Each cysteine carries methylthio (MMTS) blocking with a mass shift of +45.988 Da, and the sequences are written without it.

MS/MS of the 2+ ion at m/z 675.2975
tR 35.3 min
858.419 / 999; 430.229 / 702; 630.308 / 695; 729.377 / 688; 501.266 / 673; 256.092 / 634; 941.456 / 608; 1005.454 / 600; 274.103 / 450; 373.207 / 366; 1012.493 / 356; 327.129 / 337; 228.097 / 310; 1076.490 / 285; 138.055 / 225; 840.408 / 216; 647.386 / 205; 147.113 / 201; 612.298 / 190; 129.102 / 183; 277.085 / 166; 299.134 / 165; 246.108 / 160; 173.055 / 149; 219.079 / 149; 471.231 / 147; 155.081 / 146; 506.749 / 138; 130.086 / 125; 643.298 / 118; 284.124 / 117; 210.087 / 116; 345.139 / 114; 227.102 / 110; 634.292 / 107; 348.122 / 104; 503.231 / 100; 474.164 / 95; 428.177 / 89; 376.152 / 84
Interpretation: DGTAM[Oxidation]EVEAGPEK
How sure: high
Next best: none
Elemental formula: C54H88N14O24S | Calculated mass: 1348.5817 Da | Error: -0.9 ppm | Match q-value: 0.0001 | From protein: 26S proteasome non-ATPase regulatory subunit 1 homolog (AXG93_2458s1040, A0A176VH78) | Location: 990-1002 | Order not fixed by the main ion series: D1-G2, P11-E12
Peak identities: 147.11 = y1; 373.21 = y3; 430.23 = y4; 501.27 = y5; 630.31 = y6; 729.38 = y7; 858.42 = y8; 1005.45 = y9; 503.23 = y9++; 1076.49 = y10; 173.06 = b2; 274.10 = b3; 345.14 = b4; 129.10 = y1-H2O; 130.09 = y1-NH3; 612.30 = y6-H2O; 840.41 = y8-H2O; 941.46 = y9-CH4SO; 471.23 = y9-CH4SO++; 1012.49 = y10-CH4SO; 256.09 = b3-H2O; 327.13 = b4-H2O; 428.18 = b5-CH4SO; 474.16 = b5-H2O; 246.11 = a3; 643.30 = parent-CH4SO++; 155.08 = int(GP); 219.08 = int(AM[Oxidation]); 227.10 = int(PE); 277.09 = int(M[Oxidation]E); 284.12 = int(GPE); 348.12 = int(AM[Oxidation]E); 376.15 = int(M[Oxidation]EV)

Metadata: Species sampled: Marchantia polymorpha. The peptides result from digestion with trypsin. Mass spectrometer: Orbitrap Exploris 480. Fragmentation method: HCD.